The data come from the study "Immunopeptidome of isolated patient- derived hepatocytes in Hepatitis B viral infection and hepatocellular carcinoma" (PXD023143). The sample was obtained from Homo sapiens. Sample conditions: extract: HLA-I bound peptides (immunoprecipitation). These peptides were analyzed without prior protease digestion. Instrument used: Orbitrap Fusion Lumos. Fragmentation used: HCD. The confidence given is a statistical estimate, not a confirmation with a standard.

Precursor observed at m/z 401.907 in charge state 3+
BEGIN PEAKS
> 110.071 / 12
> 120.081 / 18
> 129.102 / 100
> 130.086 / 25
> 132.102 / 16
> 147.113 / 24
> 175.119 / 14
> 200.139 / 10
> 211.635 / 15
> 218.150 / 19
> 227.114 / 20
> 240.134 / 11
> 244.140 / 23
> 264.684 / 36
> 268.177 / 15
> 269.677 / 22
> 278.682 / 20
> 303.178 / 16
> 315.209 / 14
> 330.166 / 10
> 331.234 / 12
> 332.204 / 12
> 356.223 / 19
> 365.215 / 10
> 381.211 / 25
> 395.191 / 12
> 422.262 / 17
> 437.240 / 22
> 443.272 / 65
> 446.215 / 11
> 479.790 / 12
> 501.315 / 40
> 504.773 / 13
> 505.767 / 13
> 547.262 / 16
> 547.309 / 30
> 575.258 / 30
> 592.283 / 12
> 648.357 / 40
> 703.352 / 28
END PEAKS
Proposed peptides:
* SRAKITSELAK [99%]
Elemental formula: C51H94N16O17 | Calculated monoisotopic mass: 1202.6983 Da | Explained intensity: 50% | Bonds covered: 7 of 10 | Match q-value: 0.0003 | Protein match: La-related protein 1B (LARP1B, Q659C4) | Residues: 472-482 | Organism: Homo sapiens | Neutral mass: 1202.699 Da
Ions assigned: 129.102 -> y1-H2O+, 130.086 -> y1-NH3+, 147.113 -> y1+, 200.139 -> y2-H2O+, 218.150 -> y2+, 227.114 -> b2-NH3+, 244.140 -> b2+, 269.677 -> b5-H2O++, 278.682 -> b5++, 330.166 -> internal SEL, 331.234 -> y3+, 437.240 -> b8++, 443.272 -> b4+, 547.309 -> y5+, 648.357 -> y6+